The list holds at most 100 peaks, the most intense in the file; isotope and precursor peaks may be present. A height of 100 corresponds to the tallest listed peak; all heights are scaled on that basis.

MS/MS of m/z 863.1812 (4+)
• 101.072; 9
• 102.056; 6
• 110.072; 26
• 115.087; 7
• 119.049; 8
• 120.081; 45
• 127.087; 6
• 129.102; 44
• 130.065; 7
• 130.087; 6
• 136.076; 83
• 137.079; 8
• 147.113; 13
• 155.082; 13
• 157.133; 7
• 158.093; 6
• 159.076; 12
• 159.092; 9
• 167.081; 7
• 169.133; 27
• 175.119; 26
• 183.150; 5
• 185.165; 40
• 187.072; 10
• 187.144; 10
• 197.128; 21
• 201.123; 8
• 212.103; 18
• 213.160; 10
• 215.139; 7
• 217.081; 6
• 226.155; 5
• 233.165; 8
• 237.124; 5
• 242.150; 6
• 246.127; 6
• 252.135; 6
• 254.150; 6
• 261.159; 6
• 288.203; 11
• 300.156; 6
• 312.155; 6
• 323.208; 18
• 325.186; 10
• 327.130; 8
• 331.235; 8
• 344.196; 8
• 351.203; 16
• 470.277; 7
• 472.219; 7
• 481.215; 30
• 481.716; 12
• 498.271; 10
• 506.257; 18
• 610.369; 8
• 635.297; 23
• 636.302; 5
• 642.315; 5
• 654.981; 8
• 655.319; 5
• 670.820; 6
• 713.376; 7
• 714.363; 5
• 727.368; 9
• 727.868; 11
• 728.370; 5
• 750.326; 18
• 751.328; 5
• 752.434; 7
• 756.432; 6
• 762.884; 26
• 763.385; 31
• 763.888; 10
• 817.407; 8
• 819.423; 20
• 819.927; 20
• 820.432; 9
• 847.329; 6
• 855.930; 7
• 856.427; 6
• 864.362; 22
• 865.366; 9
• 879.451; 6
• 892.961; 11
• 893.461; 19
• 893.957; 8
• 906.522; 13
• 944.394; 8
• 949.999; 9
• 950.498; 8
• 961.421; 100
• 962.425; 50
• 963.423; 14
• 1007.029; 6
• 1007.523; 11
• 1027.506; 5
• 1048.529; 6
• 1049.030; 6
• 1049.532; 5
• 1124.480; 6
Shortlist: {"LVPGPVFGSKDNFHGLAIFLDTYPNDETTER": "90%"}
PTMs: none; Elemental formula: C157H233N39O49; Monoisotopic mass: 3448.6939 Da; Precursor error: +0.5 ppm; Explained intensity: 45%; Source protein: Vesicular integral-membrane protein VIP36 (LMAN2, Q12907); Organism: Homo sapiens; Order not shown by the fragments: L1-V2, P3-T22, P24-N25, T28-E30
Annotation:
| m/z | ion |
|---|---|
| 102.056 | imm. E |
| 110.072 | imm. H |
| 120.081 | imm. F |
| 136.076 | imm. Y |
| 137.079 | imm. Y+i |
| 158.093 | y(1)-NH3 |
| 175.119 | y(1) |
| 185.165 | a(2) |
| 213.160 | b(2) |
| 242.150 | internal-GLA |
| 252.135 | internal-PGP |
| 254.150 | internal-VPG |
| 327.130 | internal-PND |
| 344.196 | internal-PVF |
| 351.203 | internal-VPGP |
| 481.215 | y(8)(2+) |
| 481.716 | y(8)(2+)+i |
| 498.271 | internal-PGPVF |
| 506.257 | y(4) |
| 635.297 | y(5) |
| 636.302 | y(5)+i |
| 750.326 | y(6) |
| 751.328 | y(6)+i |
| 944.394 | y(8)-NH3 |
| 961.421 | y(8) |
| 962.425 | y(8)+i |
| 963.423 | y(8)+2i |
| 1124.480 | y(9) |

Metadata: Origin (species): Homo sapiens. The proteins had been digested by trypsin. For these spectra the fragmentation method was HCD.